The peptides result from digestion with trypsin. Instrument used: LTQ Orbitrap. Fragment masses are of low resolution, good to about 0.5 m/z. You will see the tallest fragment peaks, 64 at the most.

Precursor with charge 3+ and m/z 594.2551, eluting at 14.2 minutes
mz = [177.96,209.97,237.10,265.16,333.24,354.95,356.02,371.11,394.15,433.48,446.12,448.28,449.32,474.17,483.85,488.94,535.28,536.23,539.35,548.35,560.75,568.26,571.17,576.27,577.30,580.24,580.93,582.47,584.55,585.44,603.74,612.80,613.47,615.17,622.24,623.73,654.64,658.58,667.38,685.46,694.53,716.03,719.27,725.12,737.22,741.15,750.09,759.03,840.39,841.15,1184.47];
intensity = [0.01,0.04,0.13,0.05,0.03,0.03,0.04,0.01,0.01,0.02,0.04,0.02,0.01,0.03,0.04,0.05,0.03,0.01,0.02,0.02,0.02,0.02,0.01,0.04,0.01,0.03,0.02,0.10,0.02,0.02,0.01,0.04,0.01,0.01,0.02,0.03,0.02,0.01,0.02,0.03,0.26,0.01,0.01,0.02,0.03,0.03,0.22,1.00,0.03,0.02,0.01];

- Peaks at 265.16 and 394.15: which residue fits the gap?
  The gap equals 128.99 and corresponds to glutamate (E), which has a residue mass of 129.04.

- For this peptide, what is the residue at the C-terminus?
  It is arginine (R).

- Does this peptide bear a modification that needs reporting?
  No modification to report.

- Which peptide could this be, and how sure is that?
  TYEYEETKDSSDTGR (99%)

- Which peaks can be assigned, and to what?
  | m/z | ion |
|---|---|
| 237.10 | a2 |
| 265.16 | b2 |
| 333.24 | y3 |
| 394.15 | b3 |
| 448.28 | y4 |
| 483.85 | y9 2+ |
| 535.28 | y5 |
| 536.23 | y5 iso1 |
| 548.35 | y10 2+ |
| 580.24 | b9 2+ |
| 612.80 | y11 2+ |
| 622.24 | y6 |
| 623.73 | b10 2+ |
| 685.46 | y12-H2O 2+ |
| 694.53 | y12 2+ |
| 725.12 | b12 2+ |
| 737.22 | y7 |
| 750.09 | y13-H2O 2+ |
| 759.03 | y13 2+ |
| 840.39 | y14 2+ |

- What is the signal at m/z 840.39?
  The ion observed at m/z 840.39 is y14 2+. It represents the last 14 residues (YEYEETKDSSDTGR), charge 2+.

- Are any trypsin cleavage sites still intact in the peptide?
  1 missed, following K8.

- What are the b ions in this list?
  b2, b3, b9, b10 and b12.

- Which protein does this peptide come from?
  Amino acid transporter 1 (aat1, Q9P5N2), residues 553 to 567.